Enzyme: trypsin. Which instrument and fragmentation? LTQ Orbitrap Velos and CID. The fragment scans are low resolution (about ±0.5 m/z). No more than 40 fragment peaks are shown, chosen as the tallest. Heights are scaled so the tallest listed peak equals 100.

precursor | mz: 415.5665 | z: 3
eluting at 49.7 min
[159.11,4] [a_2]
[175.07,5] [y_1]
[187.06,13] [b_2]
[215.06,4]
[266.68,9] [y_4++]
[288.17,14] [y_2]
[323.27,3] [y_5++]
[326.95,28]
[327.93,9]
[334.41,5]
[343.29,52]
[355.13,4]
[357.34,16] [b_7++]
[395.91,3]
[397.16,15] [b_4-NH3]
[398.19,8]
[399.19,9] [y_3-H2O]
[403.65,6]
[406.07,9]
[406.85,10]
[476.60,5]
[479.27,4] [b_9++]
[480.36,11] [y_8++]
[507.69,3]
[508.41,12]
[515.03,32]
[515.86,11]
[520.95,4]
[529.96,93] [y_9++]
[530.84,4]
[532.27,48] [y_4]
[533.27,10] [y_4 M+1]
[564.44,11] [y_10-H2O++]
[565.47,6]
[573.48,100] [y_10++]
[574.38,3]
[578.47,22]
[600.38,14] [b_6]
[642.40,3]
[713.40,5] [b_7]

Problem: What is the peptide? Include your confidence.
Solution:
1) VSVKDALDEIR (prob. 99%)

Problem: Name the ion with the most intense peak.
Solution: m/z 573.48 = y_10++; the last 10 residues (SVKDALDEIR), charge 2+.

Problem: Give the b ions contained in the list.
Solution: b2, b6, b7 and b9.